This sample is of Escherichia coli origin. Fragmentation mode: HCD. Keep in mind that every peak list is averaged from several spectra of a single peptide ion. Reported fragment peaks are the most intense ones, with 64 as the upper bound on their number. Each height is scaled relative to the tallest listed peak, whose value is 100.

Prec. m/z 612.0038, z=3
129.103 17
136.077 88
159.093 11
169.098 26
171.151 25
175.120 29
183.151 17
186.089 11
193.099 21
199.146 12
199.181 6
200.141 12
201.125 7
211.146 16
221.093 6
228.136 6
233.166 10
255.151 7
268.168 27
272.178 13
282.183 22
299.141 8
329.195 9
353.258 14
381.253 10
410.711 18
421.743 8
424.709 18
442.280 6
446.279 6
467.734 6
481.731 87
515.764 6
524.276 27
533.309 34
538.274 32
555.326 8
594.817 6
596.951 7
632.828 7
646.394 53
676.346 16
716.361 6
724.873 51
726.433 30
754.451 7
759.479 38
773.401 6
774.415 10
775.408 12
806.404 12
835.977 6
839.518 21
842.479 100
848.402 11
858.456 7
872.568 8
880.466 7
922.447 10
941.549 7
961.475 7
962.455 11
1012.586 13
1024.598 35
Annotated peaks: Y immonium (136.077), y1 (175.120), a2 (299.141), b6^2+ (424.709), y4 (446.279), b7^2+ (481.731), y5 (533.309), b8^2+ (538.274), b9^2+ (594.817), y6 (646.394), y13^2+ (754.451), y7 (759.479), y14^2+ (835.977), y8 (872.568), b7 (962.455)
Proposed peptides:
#1 YYDRLHNIIISAISR | 99%
Intensity explained: 36%
Order not fixed by the main ion series: D3-H6, A12-S14